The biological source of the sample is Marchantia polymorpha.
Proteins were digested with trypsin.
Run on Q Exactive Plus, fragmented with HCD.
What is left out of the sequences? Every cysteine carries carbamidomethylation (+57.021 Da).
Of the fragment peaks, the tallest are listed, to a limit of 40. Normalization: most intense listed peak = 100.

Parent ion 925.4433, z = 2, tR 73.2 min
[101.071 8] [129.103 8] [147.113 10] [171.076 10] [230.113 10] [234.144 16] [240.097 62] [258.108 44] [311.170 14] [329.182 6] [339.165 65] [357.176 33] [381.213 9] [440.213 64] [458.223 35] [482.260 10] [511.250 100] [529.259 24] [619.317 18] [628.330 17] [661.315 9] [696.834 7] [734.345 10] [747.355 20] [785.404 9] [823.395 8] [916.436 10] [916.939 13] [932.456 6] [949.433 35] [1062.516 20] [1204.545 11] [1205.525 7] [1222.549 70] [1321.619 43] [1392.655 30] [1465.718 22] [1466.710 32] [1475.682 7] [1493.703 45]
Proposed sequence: [Acetyl]-GASVTAVCLSQDHTFSK 99%
Modified residues: acetylation on the N-terminus
Calculated mass: 1848.8676 Da
Share of listed intensity explained: 91%
Cleavages seen: 14 of 16
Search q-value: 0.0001
Source protein: MOSC domain-containing protein (Mp_4g08920, A0AAF6B7X2)
Location: 2-18
Precursor neutral mass: 1848.872 Da
Order not shown by the fragments: G1-A2, S10-Q11
Explained peaks:
[101.071 8] [immonium Q] [129.103 8] [y1-18] [147.113 10] [y1] [171.076 10] [b2] [230.113 10] [a3] [234.144 16] [y2] [240.097 62] [b3-18] [258.108 44] [b3] [311.170 14] [?] [329.182 6] [a4] [339.165 65] [b4-18] [357.176 33] [b4] [381.213 9] [y3] [440.213 64] [b5-18] [458.223 35] [b5] [482.260 10] [y4] [511.250 100] [b6-18] [529.259 24] [b6] [619.317 18] [y5] [628.330 17] [b7] [661.315 9] [y11^2+] [696.834 7] [y12^2+] [734.345 10] [y6] [747.355 20] [y13^2+] [785.404 9] [?] [823.395 8] [?] [916.436 10] [precursor-18^2+] [916.939 13] [precursor-18^2+ isotope] [932.456 6] [?] [949.433 35] [y8] [1062.516 20] [y9] [1204.545 11] [y10-18] [1205.525 7] [y10-17] [1222.549 70] [y10] [1321.619 43] [y11] [1392.655 30] [y12] [1465.718 22] [?] [1466.710 32] [?] [1475.682 7] [y13-18] [1493.703 45] [y13]